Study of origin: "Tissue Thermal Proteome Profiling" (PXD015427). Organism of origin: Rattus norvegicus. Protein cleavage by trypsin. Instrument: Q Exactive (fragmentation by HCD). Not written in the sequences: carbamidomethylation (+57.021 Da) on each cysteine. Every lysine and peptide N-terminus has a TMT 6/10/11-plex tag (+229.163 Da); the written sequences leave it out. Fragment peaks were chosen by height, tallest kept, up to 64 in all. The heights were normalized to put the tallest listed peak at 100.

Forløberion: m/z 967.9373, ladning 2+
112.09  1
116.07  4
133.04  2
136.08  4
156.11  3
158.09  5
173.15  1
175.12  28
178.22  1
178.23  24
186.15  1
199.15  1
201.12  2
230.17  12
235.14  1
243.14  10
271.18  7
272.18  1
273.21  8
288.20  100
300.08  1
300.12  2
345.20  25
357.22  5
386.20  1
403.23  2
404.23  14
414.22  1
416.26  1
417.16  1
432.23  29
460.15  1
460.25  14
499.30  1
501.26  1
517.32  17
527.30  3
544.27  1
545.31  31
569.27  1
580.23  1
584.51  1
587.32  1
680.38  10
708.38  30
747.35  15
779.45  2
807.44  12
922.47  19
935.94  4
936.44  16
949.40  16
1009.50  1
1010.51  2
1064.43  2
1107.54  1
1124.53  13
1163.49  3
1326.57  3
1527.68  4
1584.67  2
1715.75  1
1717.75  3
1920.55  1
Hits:
  DSLYVDSDCTM(+15.99)DIR 99%
Mods: oxidation on M11; Chemical formula: C76[13C]4H128N19[15N]O31S2; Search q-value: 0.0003; Taxon: Rattus norvegicus; Neutral mass: 1933.860 Da
Peak labels:
112.09	Imm-R-NH3
133.04	Imm-C(cam)
136.08	Imm-Y
158.09	y1-NH3
175.12	y1
201.12	int(SL)
230.17	intact tag
271.18	y2-NH3
288.20	y2
345.20	b1
386.20	y3-NH3
403.23	y3
404.23	a2
414.22	b2-H2O
417.16	int(VDSD)
432.23	b2
517.32	a3
527.30	b3-H2O
545.31	b3
587.32	y5-CH4SO
680.38	a4
708.38	b4
747.35	y6-CH4SO
779.45	a5
807.44	b5
922.47	b6
935.94	precursor-CH4SO++
949.40	y8-CH4SO
1009.50	b7
1010.51	b7 13C
1064.43	y9-CH4SO
1124.53	b8
1163.49	y10-CH4SO
1326.57	y11-CH4SO